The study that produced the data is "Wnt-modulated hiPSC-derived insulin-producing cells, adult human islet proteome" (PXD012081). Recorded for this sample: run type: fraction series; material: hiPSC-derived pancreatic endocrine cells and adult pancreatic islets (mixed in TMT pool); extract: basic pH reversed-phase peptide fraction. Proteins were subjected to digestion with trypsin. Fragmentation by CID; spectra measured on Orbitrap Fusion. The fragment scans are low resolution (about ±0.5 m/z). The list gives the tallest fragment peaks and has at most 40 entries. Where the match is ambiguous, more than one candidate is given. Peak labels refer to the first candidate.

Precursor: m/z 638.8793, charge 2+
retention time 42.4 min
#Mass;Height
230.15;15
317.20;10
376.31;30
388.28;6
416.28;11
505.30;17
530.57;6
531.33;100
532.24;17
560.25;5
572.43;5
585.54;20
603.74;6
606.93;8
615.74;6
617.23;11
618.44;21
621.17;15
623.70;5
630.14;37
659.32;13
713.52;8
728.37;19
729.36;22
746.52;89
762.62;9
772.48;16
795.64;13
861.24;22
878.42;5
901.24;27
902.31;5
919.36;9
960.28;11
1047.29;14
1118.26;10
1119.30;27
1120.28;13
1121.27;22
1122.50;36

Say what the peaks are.
b3 (531.33); y4 (746.52); precursor-H2O++ (630.14); y1 (376.31); y4-NH3 (729.36); y3 (618.44); y4-H2O (728.37); y2 (505.30); b3 13C (532.24); b5 (772.48); b4 (659.32); b2 (416.28); b1 (317.20); a2 (388.28)

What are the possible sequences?
[+229.1629]-SVDQLEK[+229.1629]
Confidence in the match: high

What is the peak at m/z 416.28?
Ion: b2. m/z: 416.28. Corresponds to the first 2 residues (SV), charge 1+.

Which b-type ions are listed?
b1, b2, b3, b4 and b5.